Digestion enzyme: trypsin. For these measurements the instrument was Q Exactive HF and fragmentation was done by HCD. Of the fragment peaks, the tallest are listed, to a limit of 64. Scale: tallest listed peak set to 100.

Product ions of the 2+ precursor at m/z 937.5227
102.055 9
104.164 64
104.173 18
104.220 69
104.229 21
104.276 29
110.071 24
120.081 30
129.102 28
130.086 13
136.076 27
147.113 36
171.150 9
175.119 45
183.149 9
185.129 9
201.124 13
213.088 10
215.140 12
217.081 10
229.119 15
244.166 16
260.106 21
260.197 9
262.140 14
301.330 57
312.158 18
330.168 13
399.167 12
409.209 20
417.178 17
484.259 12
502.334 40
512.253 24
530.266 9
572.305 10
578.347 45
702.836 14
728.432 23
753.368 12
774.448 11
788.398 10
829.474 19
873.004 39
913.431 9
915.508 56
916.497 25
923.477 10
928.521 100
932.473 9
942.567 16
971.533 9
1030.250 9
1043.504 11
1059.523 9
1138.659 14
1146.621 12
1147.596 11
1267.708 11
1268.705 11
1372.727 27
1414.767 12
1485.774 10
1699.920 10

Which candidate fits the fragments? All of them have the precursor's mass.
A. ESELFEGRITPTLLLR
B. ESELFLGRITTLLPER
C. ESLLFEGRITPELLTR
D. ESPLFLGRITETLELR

ESLLFEGRITPELLTR, labeled C.

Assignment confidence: 0.99
Peak labels:
175.119 y(1)
502.334 y(4)
728.432 y(6)
829.474 y(7)
942.567 y(8)
578.347 y(10) 2+
873.004 y(15) 2+
217.081 b(2)
330.168 b(3)
932.473 b(8)
1146.621 b(10)
1372.727 b(12)
1485.774 b(13)
1699.920 b(15)
1138.659 y(10)-NH3
1267.708 y(11)-NH3
1414.767 y(12)-NH3
312.158 b(3)-H2O
572.305 b(5)-H2O
102.055 a(1)
928.521 precursor-H2O 2+
120.081 imm(F)
1268.705 y(11)-NH3 iso1